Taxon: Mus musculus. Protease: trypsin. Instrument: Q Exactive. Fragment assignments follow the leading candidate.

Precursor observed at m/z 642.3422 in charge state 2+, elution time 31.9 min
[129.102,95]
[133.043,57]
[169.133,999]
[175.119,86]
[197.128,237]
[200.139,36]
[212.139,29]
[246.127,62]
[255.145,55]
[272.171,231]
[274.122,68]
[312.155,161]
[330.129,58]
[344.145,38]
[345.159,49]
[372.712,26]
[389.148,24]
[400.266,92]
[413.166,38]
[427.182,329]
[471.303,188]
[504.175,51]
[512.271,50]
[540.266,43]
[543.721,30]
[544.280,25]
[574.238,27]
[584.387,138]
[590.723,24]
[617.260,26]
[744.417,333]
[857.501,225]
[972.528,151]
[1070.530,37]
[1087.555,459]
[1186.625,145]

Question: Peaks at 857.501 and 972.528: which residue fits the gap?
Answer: The two peaks differ by 115.027; this matches aspartate (D), residue mass 115.027.

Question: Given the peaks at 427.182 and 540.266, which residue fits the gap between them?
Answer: A difference of 113.084 is observed; it matches leucine or isoleucine (L/I), residue mass 113.084.

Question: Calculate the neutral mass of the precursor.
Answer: The expression (m/z − 1.00728) × 2 evaluates to 1282.670 Da.

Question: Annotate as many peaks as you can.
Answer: 133.043 imm. C(cam); 169.133 a2; 175.119 y1; 197.128 b2; 200.139 int. AK; 246.127 int. IC[Carbamidomethyl]-CO; 255.145 y2-NH3; 272.171 y2; 274.122 int. IC[Carbamidomethyl]; 312.155 b3; 330.129 int. VDD; 344.145 int. DDI; 345.159 int. C[Carbamidomethyl]IA; 372.712 y6²⁺; 389.148 int. DIC[Carbamidomethyl]; 400.266 y3; 427.182 b4; 471.303 y4; 504.175 int. DDIC[Carbamidomethyl]; 512.271 a5; 540.266 b5; 544.280 y9²⁺; 584.387 y5; 744.417 y6; 857.501 y7; 972.528 y8; 1070.530 y9-NH3; 1087.555 y9; 1186.625 y10

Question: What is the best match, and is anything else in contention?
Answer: {"PVDDIC[Carbamidomethyl]IAKPR": "99%"}